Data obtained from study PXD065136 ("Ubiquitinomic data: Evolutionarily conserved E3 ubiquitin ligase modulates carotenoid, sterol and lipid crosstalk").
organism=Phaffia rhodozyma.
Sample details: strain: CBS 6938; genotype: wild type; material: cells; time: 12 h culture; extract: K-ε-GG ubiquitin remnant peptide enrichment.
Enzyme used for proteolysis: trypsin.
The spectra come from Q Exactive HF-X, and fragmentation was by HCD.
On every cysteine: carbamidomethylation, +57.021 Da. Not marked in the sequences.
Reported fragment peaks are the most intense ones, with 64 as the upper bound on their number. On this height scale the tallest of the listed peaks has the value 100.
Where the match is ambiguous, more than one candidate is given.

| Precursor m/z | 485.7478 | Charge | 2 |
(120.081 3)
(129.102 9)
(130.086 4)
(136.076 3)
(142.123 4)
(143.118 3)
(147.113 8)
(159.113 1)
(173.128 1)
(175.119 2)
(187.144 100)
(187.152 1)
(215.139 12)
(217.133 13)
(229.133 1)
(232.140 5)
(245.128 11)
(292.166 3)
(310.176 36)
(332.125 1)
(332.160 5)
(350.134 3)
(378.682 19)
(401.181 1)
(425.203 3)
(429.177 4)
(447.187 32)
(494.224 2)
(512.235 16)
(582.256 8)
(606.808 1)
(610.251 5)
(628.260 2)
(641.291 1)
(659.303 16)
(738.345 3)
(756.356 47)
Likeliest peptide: TIPFSDYK
Certainty: 0.99
Also possible: -
Precursor error: +0.3 ppm
Source protein: Glutathione peroxidase (A0A0F7SFK9)
Ion assignments: a2 at 187.144 | y6 at 756.356 | y2 at 310.176 | internal PFSD at 447.187 | y6^2 at 378.682 | y5 at 659.303 | y4 at 512.235 | internal PF-CO at 217.133 | b2 at 215.139 | internal PF at 245.128 | y1-H2O at 129.102 | y1 at 147.113 | internal PFSDY at 610.251 | internal PFS at 332.160 | y1-NH3 at 130.086 | y3 at 425.203 | y2-H2O at 292.166 | Y immonium at 136.076 | y6-H2O at 738.345 | internal FSD at 350.134 | F immonium at 120.081 | y4-H2O at 494.224 | y5-H2O at 641.291 | internal FSD-H2O at 332.125